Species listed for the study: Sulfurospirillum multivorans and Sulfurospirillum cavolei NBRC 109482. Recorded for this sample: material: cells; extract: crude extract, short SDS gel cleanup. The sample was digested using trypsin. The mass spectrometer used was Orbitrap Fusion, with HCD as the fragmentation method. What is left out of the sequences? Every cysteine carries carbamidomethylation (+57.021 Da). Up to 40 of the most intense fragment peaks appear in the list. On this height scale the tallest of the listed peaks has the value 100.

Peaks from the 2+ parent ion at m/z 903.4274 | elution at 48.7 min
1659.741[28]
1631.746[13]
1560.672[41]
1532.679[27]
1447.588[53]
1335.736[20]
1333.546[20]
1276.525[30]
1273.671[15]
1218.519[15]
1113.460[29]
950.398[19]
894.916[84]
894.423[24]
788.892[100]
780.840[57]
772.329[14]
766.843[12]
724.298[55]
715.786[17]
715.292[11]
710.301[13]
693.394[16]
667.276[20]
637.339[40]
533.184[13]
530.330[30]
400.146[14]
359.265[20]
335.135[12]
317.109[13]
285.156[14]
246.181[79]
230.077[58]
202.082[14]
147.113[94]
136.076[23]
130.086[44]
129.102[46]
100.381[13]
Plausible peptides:
1) NDSTDFNRYYGNLVK | firm
Theoretical neutral mass: 1804.8380 Da
Matched intensity: 94%
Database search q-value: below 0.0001
Precursor neutral mass: 1804.840 Da
Residues whose order the peaks leave open: N1-D2, T4-D5, F6-R8
Annotated peaks: 788.892 (y13 2+); 147.113 (y1); 894.916 (precursor-NH3 2+); 246.181 (y2); 230.077 (b2); 780.840 (b13 2+); 724.298 (b12 2+); 1447.588 (b12); 129.102 (y1-H2O); 130.086 (y1-NH3); 1560.672 (b13); 637.339 (y10 2+); 1276.525 (b10); 530.330 (y5); 1113.460 (b9); 1659.741 (b14); 1532.679 (a13); 894.423 (precursor-H2O 2+); 136.076 (immonium Y); 1333.546 (b11); 359.265 (y3); 667.276 (b11 2+); 950.398 (b8); 715.786 (b12-NH3 2+); 693.394 (y6); 1273.671 (y10); 400.146 (b4-H2O); 772.329 (b13-NH3 2+); 202.082 (a2); 285.156 (int(GNL)); 1631.746 (a14); 533.184 (b5); 317.109 (b3); 335.135 (int(YGN)); 715.292 (b12-H2O 2+)